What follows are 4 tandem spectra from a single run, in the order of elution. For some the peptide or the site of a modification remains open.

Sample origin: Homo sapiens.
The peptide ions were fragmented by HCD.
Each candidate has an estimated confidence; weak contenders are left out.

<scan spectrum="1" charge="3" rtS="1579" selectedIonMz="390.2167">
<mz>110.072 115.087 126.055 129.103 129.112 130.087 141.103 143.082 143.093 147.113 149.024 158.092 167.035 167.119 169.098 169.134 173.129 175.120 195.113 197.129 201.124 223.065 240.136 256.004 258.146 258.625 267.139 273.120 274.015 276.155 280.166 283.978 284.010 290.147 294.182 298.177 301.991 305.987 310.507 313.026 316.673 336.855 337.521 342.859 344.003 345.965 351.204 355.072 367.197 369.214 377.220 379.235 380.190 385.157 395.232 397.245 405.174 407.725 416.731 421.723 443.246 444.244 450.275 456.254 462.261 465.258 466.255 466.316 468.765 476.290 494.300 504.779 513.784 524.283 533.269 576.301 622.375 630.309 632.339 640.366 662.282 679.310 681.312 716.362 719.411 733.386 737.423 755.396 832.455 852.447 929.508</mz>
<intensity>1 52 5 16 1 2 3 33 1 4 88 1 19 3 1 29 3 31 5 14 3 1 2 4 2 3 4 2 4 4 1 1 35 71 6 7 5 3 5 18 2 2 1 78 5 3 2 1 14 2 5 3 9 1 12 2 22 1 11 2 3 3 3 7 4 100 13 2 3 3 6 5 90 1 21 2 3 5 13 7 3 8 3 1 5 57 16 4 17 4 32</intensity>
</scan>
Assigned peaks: 465.26 y8++, 513.78 y9++, 342.86 y9+++, 290.15 y2, 733.39 y6, 115.09 a2, 143.08 b2, 929.51 y8, 175.12 y1, 169.13 internal PV-CO, 405.17 y3, 533.27 y4, 832.46 y7, 197.13 internal PV, 367.20 y6++, 632.34 y5, 395.23 internal PPVT, 416.73 y7++, 456.25 y8-H2O++, 298.18 internal PVT, 640.37 internal PVTVKD, 294.18 internal PPV, 494.30 internal PPVTV, 310.51 y8+++, 195.11 internal PP, 504.78 y9-H2O++, 267.14 y4++, 258.63 y4-NH3++, 173.13 internal VT-CO, 444.24 internal TVKD, 167.12 internal PP-CO, 201.12 internal VT, 141.10 internal AP-CO, 397.25 internal PVTV, 316.67 y5++, 273.12 y2-NH3, 240.14 b3, 158.09 y1-NH3, 280.17 internal PVT-H2O, 169.10 internal AP, 716.36 y6-NH3, 407.73 y7-H2O++
Putative IDs: {"AAPPVTVKDDR": "99%"}
Matched intensity: 70% | Organism: Homo sapiens | Neutral mass: 1167.628 Da | Order taken from the database: none

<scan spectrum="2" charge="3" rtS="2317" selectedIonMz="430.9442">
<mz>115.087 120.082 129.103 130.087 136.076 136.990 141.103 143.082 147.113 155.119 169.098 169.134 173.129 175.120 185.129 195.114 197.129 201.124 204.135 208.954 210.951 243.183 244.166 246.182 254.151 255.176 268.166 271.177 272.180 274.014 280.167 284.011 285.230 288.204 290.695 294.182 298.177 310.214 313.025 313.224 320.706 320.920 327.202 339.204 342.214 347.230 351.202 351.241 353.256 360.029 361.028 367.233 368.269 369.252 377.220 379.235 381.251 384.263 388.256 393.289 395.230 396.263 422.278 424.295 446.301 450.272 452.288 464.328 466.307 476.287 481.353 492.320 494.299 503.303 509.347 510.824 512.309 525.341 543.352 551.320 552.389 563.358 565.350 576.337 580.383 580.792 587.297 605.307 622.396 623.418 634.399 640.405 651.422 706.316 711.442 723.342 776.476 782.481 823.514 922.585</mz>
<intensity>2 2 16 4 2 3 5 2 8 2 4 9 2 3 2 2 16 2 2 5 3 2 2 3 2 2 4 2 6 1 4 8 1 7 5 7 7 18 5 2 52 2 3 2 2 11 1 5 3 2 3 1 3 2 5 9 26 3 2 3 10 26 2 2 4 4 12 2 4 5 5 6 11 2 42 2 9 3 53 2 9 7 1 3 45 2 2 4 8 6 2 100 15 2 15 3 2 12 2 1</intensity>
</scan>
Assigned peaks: 640.41 y6, 543.35 y5, 320.71 y6++, 580.38 b6, 509.35 b5, 396.26 b4, 381.25 internal APVL, 310.21 internal PVL, 197.13 internal PV, 129.10 y1-H2O, 711.44 y7, 651.42 b7, 452.29 internal PVLAA, 782.48 y8, 347.23 y3, 494.30 internal PPVTV, 395.23 internal PPVT, 169.13 internal PV-CO, 552.39 a6, 379.24 b4-NH3, 622.40 y6-H2O, 147.11 y1, 294.18 internal PPV, 563.36 b6-NH3, 298.18 internal PVT, 492.32 b5-NH3, 272.18 y5++, 290.70 b6++, 481.35 a5, 141.10 internal AP-CO, 280.17 b3-NH3, 169.10 internal AP, 268.17 internal APV, 130.09 y1-NH3, 446.30 y4, 246.18 y2, 368.27 a4, 525.34 y5-H2O, 255.18 b5++, 115.09 internal AA-CO, 173.13 internal VT-CO, 201.12 internal VT, 195.11 internal PP, 185.13 internal LA, 143.08 internal AA, 634.40 b7-NH3
Putative IDs: {"KAPVLAAPPVTVK": "99%"}
Matched intensity: 80% | Organism: Homo sapiens | Neutral mass: 1289.811 Da | Order taken from the database: K1-V4

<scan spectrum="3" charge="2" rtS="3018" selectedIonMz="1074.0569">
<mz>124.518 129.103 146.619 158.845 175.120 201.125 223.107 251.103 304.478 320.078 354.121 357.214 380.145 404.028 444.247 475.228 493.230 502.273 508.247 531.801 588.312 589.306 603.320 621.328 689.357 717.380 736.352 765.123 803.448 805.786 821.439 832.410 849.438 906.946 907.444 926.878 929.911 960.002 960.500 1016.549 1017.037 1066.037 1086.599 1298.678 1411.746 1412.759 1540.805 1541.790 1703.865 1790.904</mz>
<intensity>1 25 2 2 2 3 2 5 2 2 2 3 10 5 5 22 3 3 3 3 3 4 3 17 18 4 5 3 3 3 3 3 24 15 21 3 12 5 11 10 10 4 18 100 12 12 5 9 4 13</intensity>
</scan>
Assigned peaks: 1298.68 y12, 849.44 b7, 475.23 y4, 1086.60 y10, 689.36 y6, 1790.90 y16, 1412.76 y13 isotope, 1411.75 y13, 960.50 y17++ isotope, 380.15 internal SYE, 1541.79 b14-H2O, 960.00 y17++, 251.10 internal SY, 1540.81 y14, 444.25 b4, 736.35 b6, 589.31 b5-H2O, 1703.87 y15, 588.31 y5, 832.41 b7-NH3, 357.21 b3, 493.23 internal SYEL, 201.13 a2, 821.44 a7, 175.12 y1, 223.11 internal SY-CO
Putative IDs: {"VEKSYELPDGQVITIGNER": "99%"}
Matched intensity: 66% | Organism: Homo sapiens | Neutral mass: 2146.099 Da | Order taken from the database: V1-E2, P8-D9, G10-I13, G16-E18

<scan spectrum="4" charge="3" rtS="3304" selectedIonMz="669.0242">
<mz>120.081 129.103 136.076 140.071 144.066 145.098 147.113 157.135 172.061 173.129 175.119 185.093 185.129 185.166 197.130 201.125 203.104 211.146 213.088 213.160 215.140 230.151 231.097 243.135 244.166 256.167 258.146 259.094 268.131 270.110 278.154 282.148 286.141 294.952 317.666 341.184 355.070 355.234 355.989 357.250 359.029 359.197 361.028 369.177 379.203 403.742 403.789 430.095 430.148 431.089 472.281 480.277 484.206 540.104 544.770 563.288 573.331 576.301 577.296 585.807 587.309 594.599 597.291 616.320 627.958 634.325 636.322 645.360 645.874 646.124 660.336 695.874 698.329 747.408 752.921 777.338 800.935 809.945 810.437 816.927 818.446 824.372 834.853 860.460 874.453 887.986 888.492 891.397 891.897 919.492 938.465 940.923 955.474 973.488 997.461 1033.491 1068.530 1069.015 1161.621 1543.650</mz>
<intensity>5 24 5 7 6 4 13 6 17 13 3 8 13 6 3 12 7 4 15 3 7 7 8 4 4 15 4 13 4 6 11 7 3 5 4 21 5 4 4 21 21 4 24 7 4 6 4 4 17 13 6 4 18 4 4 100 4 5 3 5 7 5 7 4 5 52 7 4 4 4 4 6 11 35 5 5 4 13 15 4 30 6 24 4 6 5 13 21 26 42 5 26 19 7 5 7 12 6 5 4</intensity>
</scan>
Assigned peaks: 563.29 y5, 634.33 y6, 919.49 y9, 747.41 y7, 818.45 y8, 129.10 y1-H2O, 955.47 b8-H2O, 256.17 internal ALA, 147.11 y1, 185.13 b2, 278.15 y2, 698.33 b6-H2O, 973.49 b8, 282.15 y5++, 157.14 a2, 472.28 internal KEIT, 1161.62 y11, 645.36 y12++, 317.67 y6++, 379.20 y3, 268.13 internal PST-H2O, 616.32 y6-H2O, 286.14 internal PST
Putative IDs: {"IADRMQ(deam)KEITALAPSTMK": "80%", "IADRMQKEITALAPSTMK at M+1": "10%"}
Neutral mass: 2004.051 Da